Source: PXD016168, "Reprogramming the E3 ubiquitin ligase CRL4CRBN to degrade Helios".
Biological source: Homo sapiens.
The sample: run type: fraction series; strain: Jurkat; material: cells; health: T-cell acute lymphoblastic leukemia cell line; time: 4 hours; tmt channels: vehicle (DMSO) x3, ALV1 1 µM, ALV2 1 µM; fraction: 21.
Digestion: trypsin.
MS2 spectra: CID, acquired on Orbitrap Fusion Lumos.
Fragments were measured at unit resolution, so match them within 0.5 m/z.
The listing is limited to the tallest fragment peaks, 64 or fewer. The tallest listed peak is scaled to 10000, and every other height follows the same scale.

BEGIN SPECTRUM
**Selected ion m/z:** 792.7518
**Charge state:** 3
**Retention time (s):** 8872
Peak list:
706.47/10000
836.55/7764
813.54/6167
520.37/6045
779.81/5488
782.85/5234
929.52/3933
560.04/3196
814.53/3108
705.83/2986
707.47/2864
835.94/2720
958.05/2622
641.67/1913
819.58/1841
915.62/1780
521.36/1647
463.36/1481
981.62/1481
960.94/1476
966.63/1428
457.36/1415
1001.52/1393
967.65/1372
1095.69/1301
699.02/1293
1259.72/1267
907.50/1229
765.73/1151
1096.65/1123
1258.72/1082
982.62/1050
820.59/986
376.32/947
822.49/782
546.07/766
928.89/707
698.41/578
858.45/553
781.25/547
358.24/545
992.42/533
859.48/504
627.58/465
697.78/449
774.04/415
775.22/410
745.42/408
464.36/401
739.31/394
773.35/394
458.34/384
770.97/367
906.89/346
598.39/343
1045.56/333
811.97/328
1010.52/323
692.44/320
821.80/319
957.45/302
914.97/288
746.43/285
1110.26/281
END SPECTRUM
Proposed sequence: [+229.1629]-QVPGSDPAHYEFLWGSK[+229.1629]
Probability: 0.99
Mods: a TMT 6/10/11-plex tag on the N-terminus and a TMT 6/10/11-plex tag on K17
Formula: C105[13C]8H164N24[15N]2O30
Mass error: +0.8 ppm
Explained intensity: 66%
Cleavages seen: 12 of 16
Protein match: Melanoma-associated antigen 9 (MAGEA9, P43362)
Residues: 259-275
Taxon: Homo sapiens
Neutral mass: 2375.234 Da
Order not fixed by the main ion series: P3-D6, P7-A8
Interpreted peaks: b1 358.24, y1 376.32, b2 457.36, b2 M+1 458.34, y2 463.36, y2 M+1 464.36, y3 520.37, y3 M+1 521.36, b9²⁺ 560.04, b10²⁺ 641.67, b11²⁺ 705.83, y4 706.47, y4 M+1 707.47, b12²⁺ 779.81, y11²⁺ 782.85, b6 813.54, b6 M+1 814.53, y5 819.58, y5 M+1 820.59, b13²⁺ 835.94, b15²⁺ 957.45, y15²⁺ 960.94, y6 966.63, b8 981.62, b8 M+1 982.62, y7 1095.69, y7 M+1 1096.65, y8 1258.72